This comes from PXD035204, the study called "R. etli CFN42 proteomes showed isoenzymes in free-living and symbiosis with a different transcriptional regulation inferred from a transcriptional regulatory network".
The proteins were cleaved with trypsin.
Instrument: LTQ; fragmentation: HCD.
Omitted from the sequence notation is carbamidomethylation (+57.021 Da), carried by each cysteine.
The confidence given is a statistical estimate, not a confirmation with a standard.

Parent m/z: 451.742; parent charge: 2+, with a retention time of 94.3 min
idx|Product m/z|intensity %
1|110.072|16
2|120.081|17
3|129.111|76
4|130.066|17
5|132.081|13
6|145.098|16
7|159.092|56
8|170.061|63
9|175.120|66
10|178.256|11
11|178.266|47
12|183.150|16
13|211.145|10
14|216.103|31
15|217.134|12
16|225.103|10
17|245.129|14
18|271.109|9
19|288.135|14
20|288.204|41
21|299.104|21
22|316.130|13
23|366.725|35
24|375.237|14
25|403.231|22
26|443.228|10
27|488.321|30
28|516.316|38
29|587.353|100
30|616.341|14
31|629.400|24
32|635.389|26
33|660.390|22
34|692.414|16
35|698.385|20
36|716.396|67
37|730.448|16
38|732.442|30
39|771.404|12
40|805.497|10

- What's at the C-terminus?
  Residue: arginine (R).

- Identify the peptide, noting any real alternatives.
  1. WEALLDR (98%)

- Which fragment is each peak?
  587.353: y5+
716.396: y6+
175.120: y1+
159.092: imm. W
516.316: y4+
403.231: y3+
698.385: y6-H2O+
288.135: a2+
316.130: b2+
443.228: precursor-NH3++

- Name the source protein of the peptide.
  Hypothetical conserved protein (RHE_CH01994, Q2K8Q7), residues 686 to 692.

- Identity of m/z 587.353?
  m/z 587.353 represents y5+, namely the last 5 residues (ALLDR), charge 1+.

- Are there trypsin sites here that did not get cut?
  No site was missed.